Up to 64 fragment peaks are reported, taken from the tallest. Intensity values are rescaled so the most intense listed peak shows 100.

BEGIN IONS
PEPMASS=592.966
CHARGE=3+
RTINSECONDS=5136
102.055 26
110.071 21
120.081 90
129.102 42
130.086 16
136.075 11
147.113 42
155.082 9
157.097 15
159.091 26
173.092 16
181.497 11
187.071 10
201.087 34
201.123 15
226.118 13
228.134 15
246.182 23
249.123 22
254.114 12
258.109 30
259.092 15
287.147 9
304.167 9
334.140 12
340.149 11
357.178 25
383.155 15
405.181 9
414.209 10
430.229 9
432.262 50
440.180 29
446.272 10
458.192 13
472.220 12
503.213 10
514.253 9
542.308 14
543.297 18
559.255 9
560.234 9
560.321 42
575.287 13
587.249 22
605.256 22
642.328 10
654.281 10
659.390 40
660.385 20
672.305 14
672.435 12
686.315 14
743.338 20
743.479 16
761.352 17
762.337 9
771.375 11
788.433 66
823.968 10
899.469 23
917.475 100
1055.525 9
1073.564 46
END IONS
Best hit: EAAEGFVGVEEVQWVK
Posterior probability: 0.99
Modified residues: none
Chemical formula: C81H121N19O26
Calculated mass: 1775.8730 Da
Backbone bonds with an ion: 12 of 15
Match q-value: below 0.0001
Protein: Serine aminopeptidase S33 domain-containing protein (TGME49_286580, S8F5C0)
Location: 733-748
Species: Toxoplasma gondii
Precursor neutral mass: 1775.876 Da
Stretches of unproven order: E1-A2, A3-G5
Annotated peaks: 147.113 is y1, 246.182 is y2, 432.262 is y3, 560.321 is y4, 659.390 is y5, 788.433 is y6, 917.475 is y7, 1073.564 is y9, 201.087 is b2, 458.192 is b5, 605.256 is b6, 761.352 is b8, 129.102 is y1-H2O, 130.086 is y1-NH3, 542.308 is y4-H2O, 543.297 is y4-NH3, 899.469 is y7-H2O, 254.114 is b3-H2O, 383.155 is b4-H2O, 440.180 is b5-H2O, 587.249 is b6-H2O, 686.315 is b7-H2O, 743.338 is b8-H2O, 102.055 is a1, 173.092 is a2, 157.097 is internal-VG, 187.071 is internal-EG, 228.134 is internal-VQ, 258.109 is internal-AEG, 259.092 is internal-EE, 304.167 is internal-GFV, 334.140 is internal-EGF, 357.178 is internal-EVQ, 405.181 is internal-AEGF, 120.081 is F immonium, 159.091 is W immonium

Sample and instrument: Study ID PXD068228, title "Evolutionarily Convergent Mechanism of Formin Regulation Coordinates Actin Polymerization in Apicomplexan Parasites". Species of origin: Toxoplasma gondii ME49. Recorded for this sample: strain: ME49; extract: in-gel tryptic digest. Cleavage enzyme: trypsin. What were the spectra measured on? Orbitrap Eclipse.